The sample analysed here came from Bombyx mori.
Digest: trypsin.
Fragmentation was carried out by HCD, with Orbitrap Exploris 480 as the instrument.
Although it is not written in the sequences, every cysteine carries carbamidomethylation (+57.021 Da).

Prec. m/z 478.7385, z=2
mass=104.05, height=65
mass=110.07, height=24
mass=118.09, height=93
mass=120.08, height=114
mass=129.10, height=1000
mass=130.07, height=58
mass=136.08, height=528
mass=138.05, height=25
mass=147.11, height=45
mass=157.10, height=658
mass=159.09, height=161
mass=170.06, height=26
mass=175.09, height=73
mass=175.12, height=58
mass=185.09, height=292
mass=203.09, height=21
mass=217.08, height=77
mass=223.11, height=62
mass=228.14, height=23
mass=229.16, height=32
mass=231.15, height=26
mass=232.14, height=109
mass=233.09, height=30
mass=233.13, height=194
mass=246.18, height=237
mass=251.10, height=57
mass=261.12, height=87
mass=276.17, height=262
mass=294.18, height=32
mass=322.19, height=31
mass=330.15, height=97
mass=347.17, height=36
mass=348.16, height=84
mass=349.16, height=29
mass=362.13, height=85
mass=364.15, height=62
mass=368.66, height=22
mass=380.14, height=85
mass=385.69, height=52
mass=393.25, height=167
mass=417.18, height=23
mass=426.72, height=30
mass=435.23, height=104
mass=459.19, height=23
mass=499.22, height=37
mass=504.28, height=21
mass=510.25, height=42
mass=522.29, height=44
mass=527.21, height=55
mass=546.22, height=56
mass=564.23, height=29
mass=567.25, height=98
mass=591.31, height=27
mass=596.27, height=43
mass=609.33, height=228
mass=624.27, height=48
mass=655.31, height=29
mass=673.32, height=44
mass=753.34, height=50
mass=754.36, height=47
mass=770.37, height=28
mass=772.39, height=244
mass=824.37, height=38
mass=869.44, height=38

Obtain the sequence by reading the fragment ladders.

Precursor m/z = 478.7385, charge = 2+, neutral mass = 955.462 Da.

Reading from the C-terminal end, the y series starts at water plus a proton (19.018):
y1 118.09: +99.07 = V
y2 246.18: +128.09 = K
y3 393.25: +147.07 = F
y4 522.29: +129.04 = E
y5 609.33: +87.04 = S
y6 772.39: +163.06 = Y
y7 869.44: +97.05 = P
Going from the last y ion to the whole peptide (MH+): 87.03 = S

Starting from a proton (1.007), the b series reads from the N-terminus:
b2 185.09: +184.08 = perhaps P + S (order unknown)
b3 348.16: +163.07 = Y
b5 564.23: +216.07 = perhaps D + T, or E + S (order unknown)
Last b -> MH+ - H2O (whole peptide): 374.23 = a stretch of undetermined residues

The peptide SPYSEFKV is the match, with a theoretical mass of 955.465 Da.

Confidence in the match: 99%
Assignments: 118.09 [y1]; 246.18 [y2]; 393.25 [y3]; 522.29 [y4]; 609.33 [y5]; 772.39 [y6]; 869.44 [y7]; 435.23 [y7^2+]; 185.09 [b2]; 348.16 [b3]; 564.23 [b5]; 229.16 [y2-NH3]; 504.28 [y4-H2O]; 591.31 [y5-H2O]; 330.15 [b3-H2O]; 417.18 [b4-H2O]; 546.22 [b5-H2O]; 157.10 [a2]; 217.08 [internal SE]; 223.11 [internal YS-CO]; 233.09 [internal YS-H2O]; 233.13 [internal PY-CO]; 251.10 [internal YS]; 261.12 [internal PY]; 276.17 [internal FK]; 362.13 [internal YSE-H2O]; 364.15 [internal SEF]; 380.14 [internal YSE]; 527.21 [internal YSEF]; 624.27 [internal PYSEF]; 120.08 [imm. F]; 136.08 [imm. Y]